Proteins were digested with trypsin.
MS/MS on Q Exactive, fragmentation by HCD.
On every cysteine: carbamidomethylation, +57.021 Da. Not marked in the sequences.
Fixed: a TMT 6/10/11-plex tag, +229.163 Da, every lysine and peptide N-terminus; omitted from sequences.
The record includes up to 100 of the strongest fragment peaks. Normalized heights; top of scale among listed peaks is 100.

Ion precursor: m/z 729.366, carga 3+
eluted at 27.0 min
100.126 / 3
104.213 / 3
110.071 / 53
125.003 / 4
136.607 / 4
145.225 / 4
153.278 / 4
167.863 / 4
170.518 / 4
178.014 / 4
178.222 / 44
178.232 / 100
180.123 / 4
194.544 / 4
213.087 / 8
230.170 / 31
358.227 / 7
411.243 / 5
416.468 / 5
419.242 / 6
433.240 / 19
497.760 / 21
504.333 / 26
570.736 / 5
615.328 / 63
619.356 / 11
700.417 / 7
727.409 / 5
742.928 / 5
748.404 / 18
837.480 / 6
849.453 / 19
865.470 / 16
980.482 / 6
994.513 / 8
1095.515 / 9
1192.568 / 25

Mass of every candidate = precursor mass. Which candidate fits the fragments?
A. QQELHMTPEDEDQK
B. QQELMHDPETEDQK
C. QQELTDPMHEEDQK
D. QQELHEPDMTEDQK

Choice D (QQELHEPDMTEDQK).

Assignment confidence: 99%
Fragment matches: 504.333 (y2 +QK) | 619.356 (y3 +D) | 748.404 (y4 +E) | 849.453 (y5 +T) | 980.482 (y6 +M) | 1095.515 (y7 +D) | 1192.568 (y8 +P) | 358.227 (b1 +Q) | 615.328 (b3 +QE) | 865.470 (b5 +LH) | 433.240 (b5^2) | 994.513 (b6 +E) | 497.760 (b6^2) | 837.480 (a5) | 213.087 (internal PD) | 110.071 (immonium H) | 230.170 (whole tag)